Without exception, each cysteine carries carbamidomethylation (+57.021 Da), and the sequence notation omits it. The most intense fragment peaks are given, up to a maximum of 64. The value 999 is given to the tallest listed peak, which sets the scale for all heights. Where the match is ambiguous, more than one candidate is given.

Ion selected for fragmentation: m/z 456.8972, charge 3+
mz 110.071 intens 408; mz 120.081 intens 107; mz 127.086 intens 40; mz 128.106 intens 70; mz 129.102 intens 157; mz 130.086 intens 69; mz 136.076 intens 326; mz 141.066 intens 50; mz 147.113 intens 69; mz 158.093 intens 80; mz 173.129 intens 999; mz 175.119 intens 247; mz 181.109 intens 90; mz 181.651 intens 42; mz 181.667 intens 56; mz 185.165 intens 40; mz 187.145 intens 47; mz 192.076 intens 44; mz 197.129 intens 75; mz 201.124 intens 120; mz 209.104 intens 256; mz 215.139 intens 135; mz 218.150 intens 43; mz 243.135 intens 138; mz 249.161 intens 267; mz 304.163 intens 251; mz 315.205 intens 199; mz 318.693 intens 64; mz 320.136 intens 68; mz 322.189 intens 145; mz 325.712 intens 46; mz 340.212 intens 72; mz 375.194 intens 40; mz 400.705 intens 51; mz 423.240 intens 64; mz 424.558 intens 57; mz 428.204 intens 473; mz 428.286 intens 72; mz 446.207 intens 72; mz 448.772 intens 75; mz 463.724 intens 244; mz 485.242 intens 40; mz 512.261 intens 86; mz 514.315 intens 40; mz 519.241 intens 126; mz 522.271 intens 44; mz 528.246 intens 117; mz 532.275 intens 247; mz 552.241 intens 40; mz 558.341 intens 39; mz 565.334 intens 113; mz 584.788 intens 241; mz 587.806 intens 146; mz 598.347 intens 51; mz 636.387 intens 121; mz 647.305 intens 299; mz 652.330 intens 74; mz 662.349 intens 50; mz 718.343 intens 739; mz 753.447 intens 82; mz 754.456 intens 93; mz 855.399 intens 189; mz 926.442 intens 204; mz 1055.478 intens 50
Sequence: TVLEAHADVEER
How sure: firm
Modified residues: none
Formula: C57H93N17O22
Calculated mass: 1367.6681 Da
Matched intensity: 61%
Backbone bonds with an ion: 9 of 11
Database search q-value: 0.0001
Protein match: Uncharacterized protein Rv2633c (Rv2633c, P9WL59)
Organism: Mycobacterium tuberculosis
Observed mass: 1367.670 Da
Residues whose order the peaks leave open: T1-V2, V9-E10
Interpreted peaks: y1 175.119 | y2 304.163 | y4 532.275 | y5 647.305 | y6 718.343 | y7 855.399 | y7²⁺ 428.204 | y8 926.442 | y8²⁺ 463.724 | y9 1055.478 | y9²⁺ 528.246 | y10²⁺ 584.788 | b2 201.124 | y1-NH3 158.093 | y9-H2O²⁺ 519.241 | a2 173.129 | internal-AH-CO 181.109 | internal-AH 209.104 | internal-LE-CO 215.139 | internal-LE 243.135 | immonium H 110.071

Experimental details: Sample origin: Mycobacterium tuberculosis H37Rv. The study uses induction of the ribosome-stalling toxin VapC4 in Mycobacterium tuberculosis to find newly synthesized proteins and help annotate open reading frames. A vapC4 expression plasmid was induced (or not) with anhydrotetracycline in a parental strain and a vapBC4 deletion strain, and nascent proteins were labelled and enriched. Digest: trypsin. The instrument in this experiment was Orbitrap Eclipse.